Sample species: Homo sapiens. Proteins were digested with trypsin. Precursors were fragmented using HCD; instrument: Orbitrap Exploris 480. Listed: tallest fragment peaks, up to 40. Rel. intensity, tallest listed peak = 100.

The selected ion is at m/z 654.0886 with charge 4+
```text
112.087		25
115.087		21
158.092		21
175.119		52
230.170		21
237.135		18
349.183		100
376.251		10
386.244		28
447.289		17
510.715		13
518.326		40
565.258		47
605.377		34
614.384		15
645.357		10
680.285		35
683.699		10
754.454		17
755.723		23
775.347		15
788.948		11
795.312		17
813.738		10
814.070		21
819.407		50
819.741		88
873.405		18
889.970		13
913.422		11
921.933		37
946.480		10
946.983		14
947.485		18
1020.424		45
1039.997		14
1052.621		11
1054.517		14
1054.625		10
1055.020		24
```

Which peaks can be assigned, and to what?
175.12 y1 +R, 349.18 y3 +SS, 565.26 y5 +TD, 680.29 y6 +D, 795.31 y7 +D, 1020.42 y9 +PQ, 510.72 y9(2+), 775.35 y15(2+), 873.41 y17(2+) +PV, 921.93 y18(2+) +P, 376.25 b1 +[TMTpro]-A, 447.29 b2 +A, 518.33 b3 +A, 386.24 b5(2+) +PR, 645.36 b17(3+), 683.70 b18(3+) +D, 755.72 b20(3+) +TD, 813.74 b22(3+) +SS, 158.09 y1-NH3, 913.42 y18-NH3(2+), 1040.00 y20-NH3(2+), 754.45 b5-NH3, 788.95 b14-NH3(2+), 112.09 imm(R-NH3), 814.07 b22(3+) M+1

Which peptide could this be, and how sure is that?
[TMTpro]-AAAPRPPVSAASGRPQDDTDSSR
ID confidence: secure, 99%